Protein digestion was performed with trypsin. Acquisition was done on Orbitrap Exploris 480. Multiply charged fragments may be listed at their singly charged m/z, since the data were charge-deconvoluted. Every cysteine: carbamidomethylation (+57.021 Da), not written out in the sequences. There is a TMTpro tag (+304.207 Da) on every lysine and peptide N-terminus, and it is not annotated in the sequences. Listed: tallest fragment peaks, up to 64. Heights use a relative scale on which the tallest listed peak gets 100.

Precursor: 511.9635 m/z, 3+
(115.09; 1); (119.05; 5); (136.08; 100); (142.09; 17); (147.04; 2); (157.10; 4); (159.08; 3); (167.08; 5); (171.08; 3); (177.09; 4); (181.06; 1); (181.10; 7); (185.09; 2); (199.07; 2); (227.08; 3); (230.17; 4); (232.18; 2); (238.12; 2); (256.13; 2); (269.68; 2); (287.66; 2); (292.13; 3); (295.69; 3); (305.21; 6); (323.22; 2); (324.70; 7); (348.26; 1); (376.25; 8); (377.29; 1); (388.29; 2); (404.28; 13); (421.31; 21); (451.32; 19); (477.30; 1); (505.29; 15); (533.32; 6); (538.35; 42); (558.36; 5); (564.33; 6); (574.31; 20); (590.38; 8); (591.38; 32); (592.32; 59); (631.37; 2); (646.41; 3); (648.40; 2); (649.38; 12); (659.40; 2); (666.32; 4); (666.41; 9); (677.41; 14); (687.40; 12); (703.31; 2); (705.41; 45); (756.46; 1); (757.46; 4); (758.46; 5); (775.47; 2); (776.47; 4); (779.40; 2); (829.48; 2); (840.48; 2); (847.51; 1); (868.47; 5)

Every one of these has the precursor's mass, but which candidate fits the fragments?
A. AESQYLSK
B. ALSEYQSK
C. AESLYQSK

AESLYQSK, labeled C.

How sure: 99%
Fragment ions: 136.08 (imm Y) | 269.68 (y2²⁺) | 292.13 (int YQ) | 305.21 (tag ion) | 324.70 (y3-H2O²⁺) | 348.26 (a1) | 376.25 (b1) | 451.32 (y1) | 477.30 (a2) | 505.29 (b2) | 538.35 (y2) | 564.33 (a3) | 574.31 (b3-H2O) | 592.32 (b3) | 648.40 (y3-H2O) | 649.38 (y3-NH3) | 666.41 (y3) | 677.41 (a4) | 687.40 (b4-H2O) | 705.41 (b4) | 829.48 (y4) | 840.48 (a5) | 868.47 (b5)